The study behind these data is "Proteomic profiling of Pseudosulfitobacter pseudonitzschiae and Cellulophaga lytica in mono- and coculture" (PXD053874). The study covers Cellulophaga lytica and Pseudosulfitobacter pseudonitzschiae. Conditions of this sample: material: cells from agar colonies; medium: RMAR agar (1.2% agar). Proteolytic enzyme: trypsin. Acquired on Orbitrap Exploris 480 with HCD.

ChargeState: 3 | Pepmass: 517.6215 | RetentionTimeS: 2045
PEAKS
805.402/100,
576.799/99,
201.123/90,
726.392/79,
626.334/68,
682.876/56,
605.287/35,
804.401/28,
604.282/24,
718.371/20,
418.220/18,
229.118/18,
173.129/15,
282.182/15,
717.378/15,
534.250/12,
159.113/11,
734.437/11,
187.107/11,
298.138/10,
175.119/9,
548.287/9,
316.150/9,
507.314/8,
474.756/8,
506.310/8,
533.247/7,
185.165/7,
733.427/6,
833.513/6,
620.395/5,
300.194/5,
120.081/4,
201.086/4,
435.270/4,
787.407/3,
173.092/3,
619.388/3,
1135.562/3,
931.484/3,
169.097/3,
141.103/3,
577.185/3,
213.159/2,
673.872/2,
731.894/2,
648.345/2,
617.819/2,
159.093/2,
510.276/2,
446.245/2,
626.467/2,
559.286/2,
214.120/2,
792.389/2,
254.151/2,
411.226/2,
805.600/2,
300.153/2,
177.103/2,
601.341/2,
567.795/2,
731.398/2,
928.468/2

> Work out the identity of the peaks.
175.119 [y1 +R], 446.245 [y7 2+], 474.756 [y8 2+ +G], 548.287 [y9 2+ +F], 576.799 [y10 2+ +G], 626.334 [y11 2+ +V], 682.876 [y12 2+ +L], 726.392 [y13 2+ +S], 187.107 [b2 +VS], 300.194 [b3 +L], 601.341 [y5-NH3], 1135.562 [y10-NH3], 567.795 [y10-H2O 2+], 617.819 [y11-NH3 2+], 673.872 [y12-H2O 2+], 169.097 [b2-H2O], 282.182 [b3-H2O], 159.113 [a2], 173.129 [internal SL-CO], 185.165 [internal LV-CO], 201.123 [internal SL], 213.159 [internal LV], 120.081 [F immonium], 159.093 [W immonium]

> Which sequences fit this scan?
VSLVGFGSWSVTRR
Conf.: 99%
Could also be: none in contention

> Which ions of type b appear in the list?
b2 and b3.

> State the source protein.
Histone family protein DNA-binding protein (Celly_3180, F0REI2, Cellulophaga lytica), residues 42 to 55.

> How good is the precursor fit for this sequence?
From the calculated m/z, 517.6194, an error of +4.0 ppm follows.